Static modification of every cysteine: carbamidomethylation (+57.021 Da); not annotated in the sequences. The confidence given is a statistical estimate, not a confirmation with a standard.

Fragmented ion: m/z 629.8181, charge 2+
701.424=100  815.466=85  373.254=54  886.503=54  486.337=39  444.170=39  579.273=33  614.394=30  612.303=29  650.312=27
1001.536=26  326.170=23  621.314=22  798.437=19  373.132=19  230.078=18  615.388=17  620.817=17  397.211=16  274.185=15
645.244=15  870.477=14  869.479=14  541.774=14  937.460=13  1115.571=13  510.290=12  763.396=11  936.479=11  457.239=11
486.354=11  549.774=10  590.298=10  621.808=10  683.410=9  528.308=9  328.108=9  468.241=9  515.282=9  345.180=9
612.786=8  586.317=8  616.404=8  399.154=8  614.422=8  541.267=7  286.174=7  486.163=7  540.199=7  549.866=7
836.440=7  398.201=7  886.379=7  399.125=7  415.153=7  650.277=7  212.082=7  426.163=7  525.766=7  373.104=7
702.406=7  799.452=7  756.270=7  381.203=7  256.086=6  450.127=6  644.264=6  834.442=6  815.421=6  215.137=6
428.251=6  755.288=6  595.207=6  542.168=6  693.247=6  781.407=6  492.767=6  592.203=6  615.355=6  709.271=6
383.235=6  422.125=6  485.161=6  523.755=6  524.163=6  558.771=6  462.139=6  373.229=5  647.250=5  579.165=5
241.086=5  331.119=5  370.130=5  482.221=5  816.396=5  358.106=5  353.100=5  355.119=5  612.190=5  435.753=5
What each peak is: 274.185 -> y2; 355.119 -> b3-H2O; 373.132 -> b3; 373.254 -> y3; 415.153 -> internal DNAN; 426.163 -> b4-H2O; 444.170 -> b4; 486.337 -> y4; 540.199 -> b5-H2O; 549.774 -> y10-NH3^2+; 614.394 -> y5; 620.817 -> parent-H2O^2+; 621.314 -> parent-H2O^2+ M+1; 645.244 -> b6; 683.410 -> y6-H2O; 701.424 -> y6; 755.288 -> b7-H2O; 756.270 -> b7-NH3; 798.437 -> y7-NH3; 815.466 -> y7; 869.479 -> y8-NH3; 870.477 -> y8-NH3 M+1; 886.379 -> b8; 886.503 -> y8; 1115.571 -> y10
Match: (+42.01)-TDNANSQLVVR (confidence 99%)
PTMs: acetylation on the N-terminus; Formula: C51H87N17O20; Bonds covered: 8 of 10; Organism: Rattus norvegicus; Order taken from the database: D2-N3, V10-R11

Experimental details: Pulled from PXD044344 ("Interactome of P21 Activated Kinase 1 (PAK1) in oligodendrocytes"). The sample was prepared from Rattus norvegicus. Conditions of this sample: material: primary oligodendrocyte culture cells; treatment: anti-PAK1 immunoprecipitation; time: 4 days in vitro; extract: PAK1 immunoprecipitate, in-gel trypsin digest. enzyme=trypsin. Data were collected on timsTOF Pro.